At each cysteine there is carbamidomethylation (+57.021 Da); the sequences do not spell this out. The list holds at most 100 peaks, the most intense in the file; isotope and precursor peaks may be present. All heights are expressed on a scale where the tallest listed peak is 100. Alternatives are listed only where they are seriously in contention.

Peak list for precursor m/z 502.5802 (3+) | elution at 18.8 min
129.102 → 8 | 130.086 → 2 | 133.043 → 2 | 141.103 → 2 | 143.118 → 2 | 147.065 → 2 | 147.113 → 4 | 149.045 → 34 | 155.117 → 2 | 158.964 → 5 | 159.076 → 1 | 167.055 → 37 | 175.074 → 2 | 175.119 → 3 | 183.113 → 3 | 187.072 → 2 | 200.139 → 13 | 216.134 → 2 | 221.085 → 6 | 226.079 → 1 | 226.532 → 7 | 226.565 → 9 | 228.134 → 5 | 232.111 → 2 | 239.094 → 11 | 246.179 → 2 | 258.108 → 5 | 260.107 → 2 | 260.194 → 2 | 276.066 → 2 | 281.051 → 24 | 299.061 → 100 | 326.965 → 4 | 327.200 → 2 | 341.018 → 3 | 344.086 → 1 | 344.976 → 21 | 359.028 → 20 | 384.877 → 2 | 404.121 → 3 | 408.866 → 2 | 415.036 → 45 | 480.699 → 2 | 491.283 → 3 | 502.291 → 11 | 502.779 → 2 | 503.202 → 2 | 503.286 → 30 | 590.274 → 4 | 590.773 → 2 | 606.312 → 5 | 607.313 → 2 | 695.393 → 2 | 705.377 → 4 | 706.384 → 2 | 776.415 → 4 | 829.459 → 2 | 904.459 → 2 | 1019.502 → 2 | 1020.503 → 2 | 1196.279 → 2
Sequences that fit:
- NLVCDQAVDSKEK, probability 90%
Modifications: only the fixed ones; Theoretical neutral mass: 1504.7192 Da; Precursor error: -0.3 ppm; Matched intensity: 13%; Protein: T-complex protein 1 subunit zeta (FOMPIDRAFT_1059172, S8EHB9); Location: 290-302; Observed mass: 1504.719 Da
Ion assignments:
y1-H2O+ 129.10
y1-NH3+ 130.09
Imm-C(cam) 133.04
y1+ 147.11
a2+ 200.14
b2+ 228.13
b3+ 327.20
y4+ 491.28
y10++ 590.27
y10++ iso1 590.77
y5+ 606.31
y5+ iso1 607.31
y6+ 705.38
y6+ iso1 706.38
y7+ 776.42
y9+ 1019.50
y9+ iso1 1020.50

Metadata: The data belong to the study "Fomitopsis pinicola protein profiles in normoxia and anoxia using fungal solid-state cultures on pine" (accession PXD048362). The sample under study is from Fomitopsis pinicola. The peptides come from proteins digested with trypsin. MS instrument: Orbitrap Exploris 480.